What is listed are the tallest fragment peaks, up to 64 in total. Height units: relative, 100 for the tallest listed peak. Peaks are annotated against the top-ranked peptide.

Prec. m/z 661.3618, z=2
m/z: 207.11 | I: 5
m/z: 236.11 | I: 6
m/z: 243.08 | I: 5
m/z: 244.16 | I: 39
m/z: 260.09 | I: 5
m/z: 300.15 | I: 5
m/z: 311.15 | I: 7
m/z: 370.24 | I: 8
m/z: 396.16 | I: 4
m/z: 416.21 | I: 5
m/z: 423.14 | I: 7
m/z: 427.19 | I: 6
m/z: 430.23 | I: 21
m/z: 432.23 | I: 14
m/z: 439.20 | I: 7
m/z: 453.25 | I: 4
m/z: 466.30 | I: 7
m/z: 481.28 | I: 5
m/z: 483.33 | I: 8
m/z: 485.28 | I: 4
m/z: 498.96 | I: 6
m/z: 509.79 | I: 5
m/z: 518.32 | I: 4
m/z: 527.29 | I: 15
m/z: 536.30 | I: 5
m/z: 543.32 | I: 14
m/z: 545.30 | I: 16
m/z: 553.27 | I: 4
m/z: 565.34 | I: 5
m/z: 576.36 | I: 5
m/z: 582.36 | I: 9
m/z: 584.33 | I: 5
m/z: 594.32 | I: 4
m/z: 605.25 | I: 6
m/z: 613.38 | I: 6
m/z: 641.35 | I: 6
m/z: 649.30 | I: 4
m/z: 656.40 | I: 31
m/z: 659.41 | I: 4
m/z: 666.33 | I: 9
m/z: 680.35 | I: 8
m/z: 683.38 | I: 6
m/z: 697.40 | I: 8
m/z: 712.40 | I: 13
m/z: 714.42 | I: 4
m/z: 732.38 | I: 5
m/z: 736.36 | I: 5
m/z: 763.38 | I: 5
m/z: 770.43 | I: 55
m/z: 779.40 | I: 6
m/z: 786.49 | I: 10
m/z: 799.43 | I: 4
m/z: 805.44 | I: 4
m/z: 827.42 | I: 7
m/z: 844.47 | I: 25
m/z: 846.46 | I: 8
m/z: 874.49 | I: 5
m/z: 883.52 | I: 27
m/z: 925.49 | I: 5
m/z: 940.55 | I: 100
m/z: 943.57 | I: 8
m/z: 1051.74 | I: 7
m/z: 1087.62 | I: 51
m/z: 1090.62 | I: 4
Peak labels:
y2: 244.16
y4: 430.23
y5: 543.32
y6: 656.40
y7: 770.43
y8: 883.52
y9: 940.55
y10: 1087.62
b4: 439.20
b6: 666.33
b7: 779.40
b6-NH3: 649.30
b8-H2O: 874.49
a2: 207.11
internal-LAD: 300.15
internal-FGLN: 432.23
Ranked matches:
1. AYFGLNLLADPK | 99%
Elemental formula: C63H96N14O17
Monoisotopic mass: 1320.7078 Da
Error: +1.0 ppm
Backbone bonds with an ion: 8 of 11
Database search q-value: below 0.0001
Species: Flavobacterium johnsoniae
Measured neutral mass: 1320.709 Da

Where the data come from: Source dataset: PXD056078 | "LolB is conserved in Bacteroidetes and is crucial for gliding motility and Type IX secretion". Organism of origin: Flavobacterium johnsoniae. Enzyme: trypsin. Spectra from timsTOF Pro.